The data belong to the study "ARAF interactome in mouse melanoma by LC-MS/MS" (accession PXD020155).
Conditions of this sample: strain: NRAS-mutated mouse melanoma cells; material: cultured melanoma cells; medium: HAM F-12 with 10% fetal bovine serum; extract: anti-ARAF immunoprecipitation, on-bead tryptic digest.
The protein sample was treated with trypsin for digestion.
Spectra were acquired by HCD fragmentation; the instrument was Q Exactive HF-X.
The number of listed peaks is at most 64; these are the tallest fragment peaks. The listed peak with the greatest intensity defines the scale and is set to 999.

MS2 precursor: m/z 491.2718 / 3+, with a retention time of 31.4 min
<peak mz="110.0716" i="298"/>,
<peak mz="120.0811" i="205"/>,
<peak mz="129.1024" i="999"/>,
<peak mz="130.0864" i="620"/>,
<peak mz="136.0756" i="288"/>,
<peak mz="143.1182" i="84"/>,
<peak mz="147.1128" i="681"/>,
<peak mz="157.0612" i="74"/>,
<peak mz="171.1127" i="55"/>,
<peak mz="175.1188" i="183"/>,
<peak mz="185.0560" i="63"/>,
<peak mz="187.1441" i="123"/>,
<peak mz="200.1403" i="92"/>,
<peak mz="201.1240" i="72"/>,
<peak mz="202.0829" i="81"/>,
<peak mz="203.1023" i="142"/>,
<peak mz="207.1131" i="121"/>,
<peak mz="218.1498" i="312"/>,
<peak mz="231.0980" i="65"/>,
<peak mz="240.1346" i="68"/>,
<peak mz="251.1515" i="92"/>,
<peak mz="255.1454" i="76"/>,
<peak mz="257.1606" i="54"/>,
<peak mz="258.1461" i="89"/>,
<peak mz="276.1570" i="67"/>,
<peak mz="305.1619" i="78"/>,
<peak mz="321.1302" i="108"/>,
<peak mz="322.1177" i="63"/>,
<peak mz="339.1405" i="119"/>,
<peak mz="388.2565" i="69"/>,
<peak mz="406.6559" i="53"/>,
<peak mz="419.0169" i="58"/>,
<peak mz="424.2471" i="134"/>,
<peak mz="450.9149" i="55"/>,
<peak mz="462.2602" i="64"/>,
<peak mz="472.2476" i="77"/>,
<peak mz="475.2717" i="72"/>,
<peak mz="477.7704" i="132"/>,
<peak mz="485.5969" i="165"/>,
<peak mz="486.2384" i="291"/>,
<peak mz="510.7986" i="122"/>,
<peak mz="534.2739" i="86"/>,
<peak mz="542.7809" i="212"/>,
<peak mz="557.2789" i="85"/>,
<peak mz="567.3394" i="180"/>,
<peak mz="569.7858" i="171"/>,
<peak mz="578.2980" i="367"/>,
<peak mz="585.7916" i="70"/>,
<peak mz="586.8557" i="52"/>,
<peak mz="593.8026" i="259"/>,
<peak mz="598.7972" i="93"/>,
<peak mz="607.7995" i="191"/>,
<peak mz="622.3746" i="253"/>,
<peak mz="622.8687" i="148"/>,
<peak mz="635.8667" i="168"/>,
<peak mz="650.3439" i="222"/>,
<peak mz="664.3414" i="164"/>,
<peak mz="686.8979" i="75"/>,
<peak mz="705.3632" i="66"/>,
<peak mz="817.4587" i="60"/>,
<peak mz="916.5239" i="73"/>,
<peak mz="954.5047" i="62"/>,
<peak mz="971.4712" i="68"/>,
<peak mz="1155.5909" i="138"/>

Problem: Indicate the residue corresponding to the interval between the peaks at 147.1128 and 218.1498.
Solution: Between the peaks lies a gap of 71.0370, matching alanine (A), for which the residue mass is 71.0371.

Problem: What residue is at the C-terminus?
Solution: Lysine, i.e. K.

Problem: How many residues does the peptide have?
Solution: Residue count: 13.

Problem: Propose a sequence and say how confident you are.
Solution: {"SNHLYREAIAVAK": "99%"}

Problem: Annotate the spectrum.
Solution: immonium H at 110.0716, y1-H2O at 129.1024, y1-NH3 at 130.0864, immonium Y at 136.0756, internal AV-CO at 143.1182, y1 at 147.1128, internal AV at 171.1127, b2-NH3 at 185.0560, y2-H2O at 200.1403, y2-NH3 at 201.1240, b2 at 202.0829, y2 at 218.1498, internal HL at 251.1515, b3-H2O at 321.1302, b3-NH3 at 322.1177, b3 at 339.1405, y4 at 388.2565, y11^3 at 424.2471, y12^3 at 462.2602, precursor-NH3^3 at 485.5969, b8^2 at 486.2384, y9^2 at 510.7986, b9^2 at 542.7809, y10^2 at 567.3394, b10-NH3^2 at 569.7858, b10^2 at 578.2980, y11^2 at 635.8667, b8 at 971.4712, b10 at 1155.5909